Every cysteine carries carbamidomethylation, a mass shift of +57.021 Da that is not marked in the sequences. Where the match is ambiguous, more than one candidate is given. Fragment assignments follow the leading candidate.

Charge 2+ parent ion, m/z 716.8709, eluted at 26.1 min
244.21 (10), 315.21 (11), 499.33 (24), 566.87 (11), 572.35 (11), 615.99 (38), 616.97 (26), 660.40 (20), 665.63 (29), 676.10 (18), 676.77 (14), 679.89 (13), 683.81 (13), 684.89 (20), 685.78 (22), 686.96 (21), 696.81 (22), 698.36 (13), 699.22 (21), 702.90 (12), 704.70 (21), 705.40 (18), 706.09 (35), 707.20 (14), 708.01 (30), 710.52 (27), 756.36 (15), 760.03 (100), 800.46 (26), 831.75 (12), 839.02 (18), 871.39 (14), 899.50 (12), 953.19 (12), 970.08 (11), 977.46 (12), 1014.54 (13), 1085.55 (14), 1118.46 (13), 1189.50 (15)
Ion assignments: y2+ +PK = 244.21, y3+ +A = 315.21, y6+ +SVA = 572.35, y8+ +DL = 800.46, y9+ +V = 899.50, y10+ +D = 1014.54, y11+ +A = 1085.55, y13++ +SM(+15.99) = 660.40, b11+ = 1118.46, b12+ +A = 1189.50, precursor-H2O++ = 708.01
Matches:
- ISM(+15.99)ADVDLSVAAPK [0.99]
Modified residues: oxidation on M3; Elemental formula: C61H105N15O22S; Theoretical neutral mass: 1431.7279 Da; Matched intensity: 22%; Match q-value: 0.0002; Taxon: Equus caballus; Neutral mass: 1431.727 Da; Residues the ladder does not order: S2-M3, D7-L8, S9-A11, P13-K14

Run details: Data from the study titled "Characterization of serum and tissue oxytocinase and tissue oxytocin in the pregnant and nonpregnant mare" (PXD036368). The sample originates from Equus caballus. Tissue homogenized in RIPA buffer, SDS-PAGE, gel bands excised, in-gel trypsin digestion; nanoLC on PepMap C18 with a 60 min gradient, Orbitrap Fusion positive mode, DDA with CID ion-trap MS/MS. The digest was prepared with trypsin. Spectra from Orbitrap Fusion. Fragment tolerance: 0.5 m/z.